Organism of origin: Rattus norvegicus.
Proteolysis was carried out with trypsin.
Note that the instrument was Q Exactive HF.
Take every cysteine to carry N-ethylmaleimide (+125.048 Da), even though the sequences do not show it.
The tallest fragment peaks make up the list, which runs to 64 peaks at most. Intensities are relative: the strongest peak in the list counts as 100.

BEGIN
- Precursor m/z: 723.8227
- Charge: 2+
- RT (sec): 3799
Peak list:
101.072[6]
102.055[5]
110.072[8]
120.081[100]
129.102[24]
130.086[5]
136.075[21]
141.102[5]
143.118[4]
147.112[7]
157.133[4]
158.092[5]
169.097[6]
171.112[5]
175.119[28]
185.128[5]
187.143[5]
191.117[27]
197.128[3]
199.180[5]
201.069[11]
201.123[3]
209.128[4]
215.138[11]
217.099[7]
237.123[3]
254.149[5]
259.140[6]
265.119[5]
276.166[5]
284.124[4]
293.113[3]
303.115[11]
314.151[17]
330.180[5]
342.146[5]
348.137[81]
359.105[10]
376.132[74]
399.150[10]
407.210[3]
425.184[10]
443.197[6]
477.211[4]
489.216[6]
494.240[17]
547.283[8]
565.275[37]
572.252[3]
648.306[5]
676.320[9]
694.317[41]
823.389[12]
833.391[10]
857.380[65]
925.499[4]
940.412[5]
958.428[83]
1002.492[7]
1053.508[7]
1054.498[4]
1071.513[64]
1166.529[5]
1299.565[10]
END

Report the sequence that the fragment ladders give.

The precursor sits at m/z 723.8227 with charge 2+, so the neutral mass is 1445.631 Da.

Reading the y ions from the C-terminus, with water plus a proton (19.018) as the start:
y1 175.119: +156.101 = R
y2 276.166: +101.047 = T
y3 407.210: +131.044 = M
y4 494.240: +87.030 = S
y5 565.275: +71.035 = A
y6 694.317: +129.042 = E
y7 857.380: +163.063 = Y
y8 958.428: +101.048 = T
y9 1071.513: +113.085 = L/I
y10 1299.565: +228.052 = C(+125.05)
End of the y ladder to MH+: 147.07 = F

From the N-terminus, the b series, with one proton (1.007) as its origin:
b2 376.132: +375.125 = a gap, perhaps C(+125.05) + F
b3 489.216: +113.084 = L/I

The matched peptide reads FCLTYEASMTR and has a calculated mass of 1445.632 Da. These steps cannot tell L from I.

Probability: 99%
Peak annotations:
y1 175.119
y2 276.166
y3 407.210
y4 494.240
y5 565.275
y6 694.317
y7 857.380
y8 958.428
y9 1071.513
y10 1299.565
b2 376.132
b3 489.216
y1-NH3 158.092
y2-NH3 259.140
y4-NH3 477.211
y8-H2O 940.412
y9-H2O 1053.508
b4-H2O 572.252
a2 348.137
LT-CO internal 187.143
LT-H2O internal 197.128
LT internal 215.138
TY-CO internal 237.123
TY internal 265.119
YE internal 293.113
CL-CO internal 314.151
CL internal 342.146
CLT-H2O internal 425.184
CLT internal 443.197
immonium E 102.055
immonium F 120.081
immonium Y 136.075